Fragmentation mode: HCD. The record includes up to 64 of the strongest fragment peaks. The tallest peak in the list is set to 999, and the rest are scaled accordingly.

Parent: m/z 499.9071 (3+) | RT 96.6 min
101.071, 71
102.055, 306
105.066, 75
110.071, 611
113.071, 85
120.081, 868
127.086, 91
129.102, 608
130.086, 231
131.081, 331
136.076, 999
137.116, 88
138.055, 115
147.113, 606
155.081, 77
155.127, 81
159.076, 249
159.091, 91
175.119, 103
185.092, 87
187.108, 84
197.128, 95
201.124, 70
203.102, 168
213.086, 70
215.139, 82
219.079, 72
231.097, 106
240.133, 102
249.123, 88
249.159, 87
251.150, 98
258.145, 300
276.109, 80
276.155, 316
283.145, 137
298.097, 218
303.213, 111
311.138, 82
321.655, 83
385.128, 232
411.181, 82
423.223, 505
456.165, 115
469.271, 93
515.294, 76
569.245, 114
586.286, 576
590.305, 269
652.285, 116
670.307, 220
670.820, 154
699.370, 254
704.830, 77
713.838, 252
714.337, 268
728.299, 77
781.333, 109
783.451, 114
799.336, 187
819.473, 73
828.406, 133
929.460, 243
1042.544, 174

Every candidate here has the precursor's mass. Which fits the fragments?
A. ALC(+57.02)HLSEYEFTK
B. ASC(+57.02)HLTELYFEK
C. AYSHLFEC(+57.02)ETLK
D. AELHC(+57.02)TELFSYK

The answer is B, ASC(+57.02)HLTELYFEK.

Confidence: firm
Interpreted peaks: 147.11 y1, 276.16 y2, 423.22 y3, 586.29 y4, 699.37 y5, 828.41 y6, 929.46 y7, 1042.54 y8, 590.31 y9++, 713.84 y11++, 159.08 b2, 456.17 b4, 569.25 b5, 799.34 b7, 129.10 y1-H2O, 130.09 y1-NH3, 258.15 y2-H2O, 704.83 y11-H2O++, 652.29 b6-H2O, 781.33 b7-H2O, 131.08 a2, 197.13 internal-LT-H2O, 203.10 internal-TE-CO, 213.09 internal-TE-H2O, 215.14 internal-LT, 231.10 internal-TE, 251.15 internal-HL, 283.15 internal-YF-CO, 298.10 internal-C(+57.02)H, 311.14 internal-YF, 385.13 internal-SC(+57.02)H, 411.18 internal-C(+57.02)HL, 102.06 immonium E, 110.07 immonium H, 120.08 immonium F, 136.08 immonium Y, 714.34 y11++ M+1